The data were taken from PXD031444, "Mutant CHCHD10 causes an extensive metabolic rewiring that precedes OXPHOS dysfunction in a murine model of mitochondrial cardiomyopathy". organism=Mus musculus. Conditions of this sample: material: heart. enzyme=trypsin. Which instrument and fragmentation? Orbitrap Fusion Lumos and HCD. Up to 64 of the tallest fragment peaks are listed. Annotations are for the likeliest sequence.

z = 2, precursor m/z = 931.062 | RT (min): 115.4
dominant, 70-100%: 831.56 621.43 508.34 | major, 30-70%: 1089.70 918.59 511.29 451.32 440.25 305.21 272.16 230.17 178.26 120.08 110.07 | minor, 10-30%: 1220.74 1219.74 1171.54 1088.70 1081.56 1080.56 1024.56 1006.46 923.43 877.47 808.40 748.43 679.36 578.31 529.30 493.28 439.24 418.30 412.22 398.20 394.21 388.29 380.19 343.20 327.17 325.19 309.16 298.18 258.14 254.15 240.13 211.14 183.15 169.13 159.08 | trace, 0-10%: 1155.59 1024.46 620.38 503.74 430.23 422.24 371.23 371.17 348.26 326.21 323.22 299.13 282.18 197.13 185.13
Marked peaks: y1 +K[TMTpro] at 451.32 | y2 +G at 508.34 | y3 +L at 621.43 | y5 +PI at 831.56 | y6 +S at 918.59 | y8 +GL at 1088.70 | y9 +M at 1219.74 | b2 +SA at 159.08 | b3 +L at 272.16 | b4 +A at 343.20 | b5 +S at 430.23 | b6 +V at 529.30 | b3-H2O at 254.15 | b4-H2O at 325.19 | b5-H2O at 412.22 | b6-H2O at 511.29 | PI-CO internal at 183.15 | AL internal at 185.13 | PI internal at 211.14 | ASV-H2O internal at 240.13 | ASV internal at 258.14 | LSP internal at 298.18 | LASV internal at 371.23 | intact tag at 305.21 | y9 isotope at 1220.74
Candidates:
1. SALASVIMGLSPILGK[TMTpro] - 99%
Modifications: a TMTpro tag on K16; Explained intensity: 54%; Bonds covered: 12 of 15; Protein: Serine/threonine-protein phosphatase 2A 65 kDa regulatory subunit A alpha isoform (Ppp2r1a, Q76MZ3); Protein positions: 343-358